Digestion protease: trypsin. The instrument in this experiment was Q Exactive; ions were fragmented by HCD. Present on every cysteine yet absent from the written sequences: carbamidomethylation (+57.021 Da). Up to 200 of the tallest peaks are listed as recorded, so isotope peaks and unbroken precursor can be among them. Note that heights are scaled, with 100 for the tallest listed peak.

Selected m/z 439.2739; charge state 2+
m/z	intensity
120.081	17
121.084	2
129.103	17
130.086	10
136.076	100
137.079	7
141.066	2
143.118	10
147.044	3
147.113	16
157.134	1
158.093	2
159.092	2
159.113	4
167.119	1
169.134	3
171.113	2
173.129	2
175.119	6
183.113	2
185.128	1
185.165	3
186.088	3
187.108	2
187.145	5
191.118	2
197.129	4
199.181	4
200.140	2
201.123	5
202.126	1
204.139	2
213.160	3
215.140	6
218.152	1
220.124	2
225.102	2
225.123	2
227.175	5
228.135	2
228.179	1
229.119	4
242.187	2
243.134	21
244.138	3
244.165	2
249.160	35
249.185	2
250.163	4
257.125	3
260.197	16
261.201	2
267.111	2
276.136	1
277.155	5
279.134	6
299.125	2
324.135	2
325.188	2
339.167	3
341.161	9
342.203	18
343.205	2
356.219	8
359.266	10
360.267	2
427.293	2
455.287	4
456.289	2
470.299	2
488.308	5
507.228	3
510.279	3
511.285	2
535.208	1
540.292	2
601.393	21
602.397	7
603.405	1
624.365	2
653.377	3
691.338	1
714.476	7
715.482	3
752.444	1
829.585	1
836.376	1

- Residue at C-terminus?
  The residue is lysine (K).

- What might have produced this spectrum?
  1. YLLEVLK [95%]

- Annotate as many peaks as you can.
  [(147.11, "y1"), (260.20, "y2"), (359.27, "y3"), (488.31, "y4"), (601.39, "y5"), (714.48, "y6"), (277.16, "b2"), (129.10, "y1-H2O"), (130.09, "y1-NH3"), (242.19, "y2-H2O"), (470.30, "y4-H2O"), (249.16, "a2"), (185.17, "int. VL-CO"), (199.18, "int. LL-CO"), (201.12, "int. EV-CO"), (213.16, "int. VL"), (215.14, "int. LE-CO"), (225.12, "int. LE-H2O"), (227.18, "int. LL"), (229.12, "int. EV"), (243.13, "int. LE"), (342.20, "int. LEV"), (356.22, "int. LLE"), (455.29, "int. LLEV"), (136.08, "imm Y"), (137.08, "imm Y iso1"), (202.13, "int. EV-CO iso1"), (228.18, "int. LL iso1"), (244.14, "int. LE iso1"), (250.16, "a2 iso1"), (261.20, "y2 iso1"), (343.21, "int. LEV iso1"), (360.27, "y3 iso1"), (456.29, "int. LLEV iso1"), (602.40, "y5 iso1"), (603.41, "y5 iso2"), (715.48, "y6 iso1")]

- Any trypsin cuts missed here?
  No.

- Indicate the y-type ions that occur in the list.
  y1, y2, y3, y4, y5 and y6.

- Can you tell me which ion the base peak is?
  m/z: 136.076 | Ion: imm Y | Description: the immonium ion of tyrosine

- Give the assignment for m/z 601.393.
  m/z 601.393 is due to y5, that is, the last 5 residues (LEVLK), charge 1+.